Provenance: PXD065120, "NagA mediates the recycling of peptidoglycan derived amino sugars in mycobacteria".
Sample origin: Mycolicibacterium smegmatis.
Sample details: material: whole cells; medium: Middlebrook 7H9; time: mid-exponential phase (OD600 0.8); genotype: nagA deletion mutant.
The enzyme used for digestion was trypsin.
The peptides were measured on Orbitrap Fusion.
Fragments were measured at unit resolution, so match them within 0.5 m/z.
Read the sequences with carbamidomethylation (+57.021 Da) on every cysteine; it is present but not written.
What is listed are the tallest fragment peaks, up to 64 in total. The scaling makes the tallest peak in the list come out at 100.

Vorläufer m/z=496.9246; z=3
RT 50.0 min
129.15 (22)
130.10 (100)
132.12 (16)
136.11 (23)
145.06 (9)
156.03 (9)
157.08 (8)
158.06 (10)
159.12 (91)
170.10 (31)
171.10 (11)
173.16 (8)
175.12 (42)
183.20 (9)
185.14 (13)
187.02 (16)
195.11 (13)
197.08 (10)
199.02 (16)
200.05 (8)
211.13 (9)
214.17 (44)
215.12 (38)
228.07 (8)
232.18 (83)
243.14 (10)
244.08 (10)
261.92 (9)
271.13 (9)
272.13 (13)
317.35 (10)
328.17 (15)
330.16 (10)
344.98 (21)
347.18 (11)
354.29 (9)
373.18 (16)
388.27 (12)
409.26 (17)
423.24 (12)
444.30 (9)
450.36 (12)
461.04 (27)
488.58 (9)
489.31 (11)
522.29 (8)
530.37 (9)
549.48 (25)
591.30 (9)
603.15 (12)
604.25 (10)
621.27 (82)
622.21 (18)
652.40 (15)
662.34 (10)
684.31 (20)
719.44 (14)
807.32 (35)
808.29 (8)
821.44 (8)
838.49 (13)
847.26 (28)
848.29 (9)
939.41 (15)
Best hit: LEIGHTWYTAAAR [0.99]
Modifications: none
Monoisotopic mass: 1487.7521 Da
Error: -0.1 ppm
Backbone bonds with an ion: 7 of 12
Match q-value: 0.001
Precursor neutral mass: 1487.752 Da
Residues whose order the peaks leave open: L1-E2, I3-H5
Fragment ions: 159.12 -> Imm-W; 175.12 -> y1; 136.11 -> Imm-Y; 939.41 -> y8; 328.17 -> a3; 652.40 -> y6; 838.49 -> y7; 388.27 -> y4; 489.31 -> y5; 243.14 -> b2; 317.35 -> y3 or b6-H2O 2+